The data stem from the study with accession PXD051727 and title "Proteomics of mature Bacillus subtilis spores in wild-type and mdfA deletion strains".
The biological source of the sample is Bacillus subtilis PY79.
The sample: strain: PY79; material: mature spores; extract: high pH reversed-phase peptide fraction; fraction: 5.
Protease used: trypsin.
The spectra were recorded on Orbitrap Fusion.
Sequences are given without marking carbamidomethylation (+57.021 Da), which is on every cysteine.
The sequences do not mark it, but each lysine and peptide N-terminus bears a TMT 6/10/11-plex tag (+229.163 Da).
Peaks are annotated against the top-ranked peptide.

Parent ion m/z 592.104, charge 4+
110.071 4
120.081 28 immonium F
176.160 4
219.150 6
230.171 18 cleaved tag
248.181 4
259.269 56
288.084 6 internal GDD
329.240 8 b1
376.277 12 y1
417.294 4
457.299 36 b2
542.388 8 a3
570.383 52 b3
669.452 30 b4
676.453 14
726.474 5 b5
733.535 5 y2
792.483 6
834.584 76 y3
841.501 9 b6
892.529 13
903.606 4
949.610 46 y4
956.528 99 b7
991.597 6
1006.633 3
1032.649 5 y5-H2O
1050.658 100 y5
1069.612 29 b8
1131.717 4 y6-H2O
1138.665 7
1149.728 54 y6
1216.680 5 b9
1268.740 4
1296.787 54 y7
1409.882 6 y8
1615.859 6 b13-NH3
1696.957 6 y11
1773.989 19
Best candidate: VQLVGDDLFVTN[Deamidated]TKK (secure)
Modified residues: deamidation on N12 | Molecular formula: C99[13C]12H184N21[15N]3O31 | Theoretical neutral mass: 2364.3873 Da | Matched intensity: 82% | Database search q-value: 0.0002 | Protein: Enolase (eno, P37869) | Location: 309-323 | Observed mass: 2364.387 Da